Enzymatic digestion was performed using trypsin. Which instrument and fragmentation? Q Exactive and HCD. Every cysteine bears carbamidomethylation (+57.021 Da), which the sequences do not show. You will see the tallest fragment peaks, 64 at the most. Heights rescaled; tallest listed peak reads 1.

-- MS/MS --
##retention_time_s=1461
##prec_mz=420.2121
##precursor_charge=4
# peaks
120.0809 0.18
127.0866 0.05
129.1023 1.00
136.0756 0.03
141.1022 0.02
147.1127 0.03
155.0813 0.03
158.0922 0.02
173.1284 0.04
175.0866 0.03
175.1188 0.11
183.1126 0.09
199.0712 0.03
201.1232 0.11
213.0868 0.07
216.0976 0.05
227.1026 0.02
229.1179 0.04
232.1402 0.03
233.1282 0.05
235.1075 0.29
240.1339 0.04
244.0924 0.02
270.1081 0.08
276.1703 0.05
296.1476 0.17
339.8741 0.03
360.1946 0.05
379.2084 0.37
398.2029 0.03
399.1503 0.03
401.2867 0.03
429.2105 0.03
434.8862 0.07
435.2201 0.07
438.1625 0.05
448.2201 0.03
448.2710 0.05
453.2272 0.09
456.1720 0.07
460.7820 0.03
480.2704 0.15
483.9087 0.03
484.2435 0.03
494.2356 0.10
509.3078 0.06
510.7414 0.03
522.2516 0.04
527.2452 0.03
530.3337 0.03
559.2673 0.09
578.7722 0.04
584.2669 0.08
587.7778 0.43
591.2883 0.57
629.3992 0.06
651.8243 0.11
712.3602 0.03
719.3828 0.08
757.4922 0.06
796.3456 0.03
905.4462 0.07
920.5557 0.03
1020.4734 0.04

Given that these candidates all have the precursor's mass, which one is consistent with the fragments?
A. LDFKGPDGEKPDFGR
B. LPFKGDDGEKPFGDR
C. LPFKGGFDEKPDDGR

It is A, LDFKGPDGEKPDFGR.

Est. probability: 0.99
Marked peaks: 120.0809 imm F, 127.0866 internal-GP-CO, 155.0813 internal-GP, 158.0922 y1-NH3, 175.1188 y1, 201.1232 a2, 213.0868 internal-PD, 229.1179 b2, 232.1402 y2, 270.1081 internal-GPD, 276.1703 internal-FK, 296.1476 y5²⁺, 360.1946 y6²⁺, 379.2084 y3, 398.2029 internal-KGPD, 399.1503 internal-PDGE, 434.8862 y12³⁺, 435.2201 y12³⁺ 13C, 448.2201 internal-DFKG, 453.2272 y8²⁺, 483.9087 y13³⁺, 484.2435 y13³⁺ 13C, 494.2356 y4, 510.7414 y9²⁺, 522.2516 y14³⁺, 527.2452 internal-PDGEK, 559.2673 y10²⁺, 578.7722 y11-H2O²⁺, 587.7778 y11²⁺, 591.2883 y5, 651.8243 y12²⁺, 719.3828 y6, 905.4462 y8, 1020.4734 y9